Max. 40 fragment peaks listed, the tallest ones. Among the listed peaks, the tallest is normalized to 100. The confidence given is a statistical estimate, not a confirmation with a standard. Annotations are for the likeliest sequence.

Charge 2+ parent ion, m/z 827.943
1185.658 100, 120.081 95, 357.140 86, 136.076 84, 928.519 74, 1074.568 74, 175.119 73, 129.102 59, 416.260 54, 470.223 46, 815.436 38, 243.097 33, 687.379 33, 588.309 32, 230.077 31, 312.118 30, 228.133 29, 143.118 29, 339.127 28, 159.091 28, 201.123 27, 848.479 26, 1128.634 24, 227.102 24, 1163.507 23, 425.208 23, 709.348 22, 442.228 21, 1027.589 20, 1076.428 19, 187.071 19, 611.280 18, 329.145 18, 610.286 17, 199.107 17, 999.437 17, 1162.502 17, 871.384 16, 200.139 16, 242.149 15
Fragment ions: 175.119 y1; 416.260 y4; 588.309 y6; 687.379 y7; 815.436 y8; 928.519 y9; 1027.589 y10; 1128.634 y11; 1185.658 y12; 243.097 b2; 357.140 b3; 470.223 b4; 339.127 b3-H2O; 610.286 b6-H2O; 709.348 b7-H2O; 329.145 a3; 442.228 a4; 200.139 internal NI-CO; 201.123 internal TV; 228.133 internal NI; 230.077 internal DN; 242.149 internal LQ
Putative peptide: (fo)-VDNIGTVLQVGDGIAR
Est. probability: 0.85
Modified residues: formylation on the N-terminus
Monoisotopic mass: 1653.8686 Da
Bond coverage: 11 of 15
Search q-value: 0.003
Source protein: ATP synthase subunit alpha, chloroplastic (atpA, A0T0F1)
Taxon: Phaeodactylum tricornutum

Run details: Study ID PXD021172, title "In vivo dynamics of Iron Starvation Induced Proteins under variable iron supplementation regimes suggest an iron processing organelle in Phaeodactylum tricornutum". The sample analysed here came from Phaeodactylum tricornutum. Sample details: material: cells. Proteolysis was carried out with trypsin. Instrument of acquisition: Q Exactive Plus.